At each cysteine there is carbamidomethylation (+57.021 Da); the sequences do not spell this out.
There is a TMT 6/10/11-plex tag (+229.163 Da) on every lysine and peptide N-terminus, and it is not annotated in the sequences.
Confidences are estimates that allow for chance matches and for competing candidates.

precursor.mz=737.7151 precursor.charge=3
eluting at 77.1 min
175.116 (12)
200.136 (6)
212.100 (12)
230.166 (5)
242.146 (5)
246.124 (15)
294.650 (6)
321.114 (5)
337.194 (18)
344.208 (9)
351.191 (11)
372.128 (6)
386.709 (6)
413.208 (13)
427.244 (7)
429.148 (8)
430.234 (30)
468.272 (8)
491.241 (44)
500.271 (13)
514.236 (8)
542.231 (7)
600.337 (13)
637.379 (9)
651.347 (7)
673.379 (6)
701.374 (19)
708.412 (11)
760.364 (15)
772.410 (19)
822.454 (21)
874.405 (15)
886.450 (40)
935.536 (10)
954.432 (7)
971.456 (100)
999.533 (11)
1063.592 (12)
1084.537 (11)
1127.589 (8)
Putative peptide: NM(+15.99)PLANLQIPNCGLPSAR
How sure: high, 99%
Not ruled out: n/a
Modified residues: oxidation on M2
Elemental formula: C91[13C]4H160N27[15N]O28S2
Theoretical neutral mass: 2210.1503 Da
Precursor mass error: -12.1 ppm
Share of listed intensity explained: 82%
Bond coverage: 13 of 17
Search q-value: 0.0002
From protein: BDNF/NT-3 growth factors receptor (Ntrk2, P15209)
Measured neutral mass: 2210.123 Da
Peak assignments:
175.116  y1
430.234  y4
600.337  y6
760.364  y7
874.405  y8
971.456  y9
1084.537  y10
344.208  b1
491.241  b2
701.374  b4
772.410  b5
886.450  b6
999.533  b7
1127.589  b8
413.208  y4-17
954.432  y9-17
427.244  b2-64
637.379  b4-64
708.412  b5-64
822.454  b6-64
935.536  b7-64
1063.592  b8-64
673.379  a4
212.100  internal PN
242.146  internal LQ
372.128  internal PNC
429.148  internal PNCG
542.231  internal PNCGL
230.166  tag ion

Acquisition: The sample is from Mus musculus. Sample details: run type: fraction series; material: striatum; mixed conditions: vehicle + L-dopa and sitagliptin + L-dopa; fraction: fraction 11. The protease used was trypsin. MS/MS on Orbitrap Exploris 240, fragmentation by HCD.